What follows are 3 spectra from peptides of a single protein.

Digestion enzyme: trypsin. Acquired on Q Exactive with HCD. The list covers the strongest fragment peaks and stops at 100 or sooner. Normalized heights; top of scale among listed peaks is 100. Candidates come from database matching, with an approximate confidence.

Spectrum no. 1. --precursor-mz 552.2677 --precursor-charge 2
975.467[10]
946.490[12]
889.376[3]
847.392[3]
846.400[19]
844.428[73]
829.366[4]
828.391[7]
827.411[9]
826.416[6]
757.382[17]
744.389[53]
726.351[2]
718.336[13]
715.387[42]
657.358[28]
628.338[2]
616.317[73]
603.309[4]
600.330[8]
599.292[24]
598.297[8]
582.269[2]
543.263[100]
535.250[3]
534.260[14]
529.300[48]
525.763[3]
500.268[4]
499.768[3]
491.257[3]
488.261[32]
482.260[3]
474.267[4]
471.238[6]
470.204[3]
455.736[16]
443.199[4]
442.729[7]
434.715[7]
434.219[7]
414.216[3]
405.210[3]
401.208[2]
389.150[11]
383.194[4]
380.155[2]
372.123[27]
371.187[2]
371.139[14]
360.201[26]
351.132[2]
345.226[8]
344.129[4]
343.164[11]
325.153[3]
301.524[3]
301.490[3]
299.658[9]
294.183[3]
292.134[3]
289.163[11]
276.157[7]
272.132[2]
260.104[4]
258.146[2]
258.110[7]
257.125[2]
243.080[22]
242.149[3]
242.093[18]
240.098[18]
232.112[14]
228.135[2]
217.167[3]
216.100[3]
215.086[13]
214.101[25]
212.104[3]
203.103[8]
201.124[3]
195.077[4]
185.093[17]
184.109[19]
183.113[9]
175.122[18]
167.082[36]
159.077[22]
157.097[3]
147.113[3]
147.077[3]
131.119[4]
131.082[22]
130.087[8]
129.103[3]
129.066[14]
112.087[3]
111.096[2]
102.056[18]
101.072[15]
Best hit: QMEVQQANR
Match confidence: confident, 99%
Marked peaks: a1 = 101.072, immonium E = 102.056, immonium R-17 = 112.087, y1 = 175.122, int(VQ) = 228.135, a2 = 232.112, b2-18 = 242.093, b2-17 = 243.080, int(QQ) = 257.125, b2 = 260.104, y2-17 = 272.132, y2 = 289.163, y3 = 360.201, b3-18 = 371.139, b3-17 = 372.123, b3 = 389.150, b4-18 = 470.204, y4-17 = 471.238, y4 = 488.261, precursor-18^2 = 543.263, y5-17 = 599.292, y5 = 616.317, y6 = 715.387, y7-18 = 826.416, y7-17 = 827.411, y7 = 844.428, y8 = 975.467

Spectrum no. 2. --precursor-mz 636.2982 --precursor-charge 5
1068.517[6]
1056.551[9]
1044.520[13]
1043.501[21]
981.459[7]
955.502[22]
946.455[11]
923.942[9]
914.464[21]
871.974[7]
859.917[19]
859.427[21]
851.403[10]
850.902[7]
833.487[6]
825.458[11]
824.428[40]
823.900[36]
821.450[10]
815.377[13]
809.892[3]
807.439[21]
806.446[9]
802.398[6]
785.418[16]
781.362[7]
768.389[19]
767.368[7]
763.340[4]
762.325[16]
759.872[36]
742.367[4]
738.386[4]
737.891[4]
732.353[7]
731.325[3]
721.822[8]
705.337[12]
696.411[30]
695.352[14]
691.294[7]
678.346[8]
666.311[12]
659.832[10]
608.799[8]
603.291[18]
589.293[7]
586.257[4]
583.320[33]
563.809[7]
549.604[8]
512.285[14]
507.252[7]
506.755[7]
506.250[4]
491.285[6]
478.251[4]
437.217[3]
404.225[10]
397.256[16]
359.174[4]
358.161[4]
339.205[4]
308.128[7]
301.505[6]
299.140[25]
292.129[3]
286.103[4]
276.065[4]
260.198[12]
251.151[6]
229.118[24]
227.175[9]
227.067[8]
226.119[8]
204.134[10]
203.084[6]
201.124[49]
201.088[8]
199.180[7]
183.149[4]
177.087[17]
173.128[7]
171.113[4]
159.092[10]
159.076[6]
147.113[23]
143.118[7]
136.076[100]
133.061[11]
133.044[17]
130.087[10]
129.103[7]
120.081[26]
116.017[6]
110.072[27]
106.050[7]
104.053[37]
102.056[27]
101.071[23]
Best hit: YYQHLYSIHLAEQAEDC[Carbamidomethyl]TMQLADHIK
Match confidence: confident, 99%
Marked peaks: immonium Q = 101.071, immonium E = 102.056, immonium M = 104.053, immonium H = 110.072, y1-18 = 129.103, y1-17 = 130.087, immonium C(cam) = 133.044, immonium Y = 136.076, y1 = 147.113, int(SI-28) = 173.128, int(AE) = 201.088, int(SI) = 201.124, int(HL) = 251.151, y2 = 260.198, int(DC[Carbamidomethyl]) = 276.065, int(YQ) = 292.129, a2 = 299.140, y3 = 397.256, y7-17^2 = 404.225, int(LADH) = 437.217, y8^2 = 478.251, y4 = 512.285, b13^3 = 549.604, y5 = 583.320, b9^2 = 603.291, y10^2 = 608.799, b10^2 = 659.832, y11^2 = 666.311, b11^2 = 695.352, y6 = 696.411, b5 = 705.337, y12-18^2 = 721.822, b12^2 = 759.872, y7-18 = 806.446, y7-17 = 807.439, b13^2 = 823.900, b14-17^2 = 850.902, b14-17^2+i = 851.403, b14^2 = 859.427, b15^2 = 923.942, y8 = 955.502, b16^2 = 981.459, y9 = 1056.551, b8 = 1068.517

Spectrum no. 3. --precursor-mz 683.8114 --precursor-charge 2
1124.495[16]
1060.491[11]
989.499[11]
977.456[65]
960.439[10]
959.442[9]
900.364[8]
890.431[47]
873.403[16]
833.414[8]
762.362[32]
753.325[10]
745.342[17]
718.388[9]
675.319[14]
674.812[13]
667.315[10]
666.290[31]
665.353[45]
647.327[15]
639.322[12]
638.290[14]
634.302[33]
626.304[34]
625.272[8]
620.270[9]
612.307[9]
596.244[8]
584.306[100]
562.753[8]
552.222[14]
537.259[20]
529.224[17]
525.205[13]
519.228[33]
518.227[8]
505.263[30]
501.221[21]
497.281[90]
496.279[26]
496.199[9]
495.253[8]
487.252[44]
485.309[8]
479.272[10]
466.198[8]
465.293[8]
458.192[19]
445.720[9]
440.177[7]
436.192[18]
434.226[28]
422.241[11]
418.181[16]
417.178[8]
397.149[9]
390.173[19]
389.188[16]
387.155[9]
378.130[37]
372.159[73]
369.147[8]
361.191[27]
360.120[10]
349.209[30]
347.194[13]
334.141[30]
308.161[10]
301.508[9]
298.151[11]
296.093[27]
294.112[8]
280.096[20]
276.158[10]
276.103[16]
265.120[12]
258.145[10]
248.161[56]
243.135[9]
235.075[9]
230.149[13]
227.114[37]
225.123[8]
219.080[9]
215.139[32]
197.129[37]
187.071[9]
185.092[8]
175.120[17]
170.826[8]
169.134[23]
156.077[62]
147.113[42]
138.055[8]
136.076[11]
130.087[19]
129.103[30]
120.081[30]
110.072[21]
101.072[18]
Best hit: ELM[Oxidation]SQQEASAEK
Match confidence: confident, 99%
Marked peaks: immonium Q = 101.072, y1-18 = 129.103, y1-17 = 130.087, y1 = 147.113, a2 = 215.139, b2-18 = 225.123, b2 = 243.135, y2-18 = 258.145, y2 = 276.158, y3 = 347.194, b3-18 = 372.159, b3 = 390.173, y4 = 434.226, y8^2 = 445.720, y5-18 = 487.252, y5 = 505.263, y10^2 = 562.753, y6 = 634.302, precursor-18^2 = 674.812, precursor-18^2+i = 675.319, y7-17 = 745.342, y7 = 762.362, y8-17 = 873.403, y8 = 890.431, y9-18 = 959.442, y9-17 = 960.439, y9 = 977.456, y10-64 = 1060.491, y10 = 1124.495

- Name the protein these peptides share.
  Dynactin subunit 1 (DCTN1, P35458, Gallus gallus).

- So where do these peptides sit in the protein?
  ELMSQQEASAEK (526-537), QMEVQQANR (568-576), YYQHLYSIHLAEQAEDCTMQLADHIK (719-744).

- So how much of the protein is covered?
  They account for 47 of the protein's 1224 residues (4%).